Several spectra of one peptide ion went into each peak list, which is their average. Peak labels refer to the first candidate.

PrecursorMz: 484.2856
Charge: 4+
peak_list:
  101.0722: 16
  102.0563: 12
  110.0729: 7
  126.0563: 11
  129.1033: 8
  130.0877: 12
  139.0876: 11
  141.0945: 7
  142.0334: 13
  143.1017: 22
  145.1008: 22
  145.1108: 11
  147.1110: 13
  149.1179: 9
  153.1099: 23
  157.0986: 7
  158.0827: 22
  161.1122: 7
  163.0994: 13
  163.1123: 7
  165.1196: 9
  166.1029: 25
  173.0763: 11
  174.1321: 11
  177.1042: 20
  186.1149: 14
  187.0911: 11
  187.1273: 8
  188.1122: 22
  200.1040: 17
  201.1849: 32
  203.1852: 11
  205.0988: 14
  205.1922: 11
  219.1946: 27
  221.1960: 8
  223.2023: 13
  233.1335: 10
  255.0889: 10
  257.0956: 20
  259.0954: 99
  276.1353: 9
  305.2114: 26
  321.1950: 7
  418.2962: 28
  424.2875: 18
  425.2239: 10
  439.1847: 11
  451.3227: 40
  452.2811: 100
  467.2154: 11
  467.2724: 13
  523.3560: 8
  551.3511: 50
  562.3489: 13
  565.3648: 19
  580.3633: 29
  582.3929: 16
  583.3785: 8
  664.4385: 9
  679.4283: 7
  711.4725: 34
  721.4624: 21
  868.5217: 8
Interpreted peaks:
y1: 451.3227
y2: 580.3633
y3: 679.4283
b1: 452.2811
b2: 551.3511
b3: 664.4385
b4: 721.4624
b5: 868.5217
y2-H2O: 562.3489
a1: 424.2875
a2: 523.3560
int(GFA): 276.1353
imm(Q): 101.0722
imm(E): 102.0563
cleaved tag: 305.2114
Leading candidate: [iTRAQ8plex]-FVLGFAQSTVEK[iTRAQ8plex]
Match confidence: confident
PTMs: an iTRAQ 8-plex tag on the N-terminus and an iTRAQ 8-plex tag on K12
Theoretical neutral mass: 1933.1134 Da
Cleavages seen: 8 of 11

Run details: Species of origin: Escherichia coli. Which fragmentation method? HCD.